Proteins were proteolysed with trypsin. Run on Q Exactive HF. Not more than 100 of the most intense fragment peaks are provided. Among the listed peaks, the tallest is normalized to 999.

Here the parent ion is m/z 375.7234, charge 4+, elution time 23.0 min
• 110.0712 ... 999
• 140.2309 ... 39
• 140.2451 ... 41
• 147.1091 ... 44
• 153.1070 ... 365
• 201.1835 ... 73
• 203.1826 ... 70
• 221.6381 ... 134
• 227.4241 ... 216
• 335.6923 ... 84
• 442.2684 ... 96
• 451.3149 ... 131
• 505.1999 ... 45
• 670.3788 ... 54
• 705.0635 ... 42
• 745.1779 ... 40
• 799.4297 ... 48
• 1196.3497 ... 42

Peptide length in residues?
The peptide has 7 residues.

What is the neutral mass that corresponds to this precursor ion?
The neutral mass is 1498.864 Da, from (m/z − 1.00728) × 4.

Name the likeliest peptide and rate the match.
[iTRAQ8plex]-HLDEHLK[iTRAQ8plex] [fairly confident]

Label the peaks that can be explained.
imm H at 110.0712, b1++ at 221.6381, b3++ at 335.6923, b1+ at 442.2684, y1+ at 451.3149, b3+ at 670.3788

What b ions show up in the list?
b1 and b3.

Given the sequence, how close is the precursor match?
The deviation from the calculated m/z of 375.7252 is -4.8 ppm.

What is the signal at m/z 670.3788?
The signal at m/z 670.3788 corresponds to b3+, namely the first 3 residues (HLD), charge 1+.

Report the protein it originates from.
Nesprin-2 (SYNE2, A0A452F2C5), residues 1395 to 1401 (not unique: other genes encoding it, 1).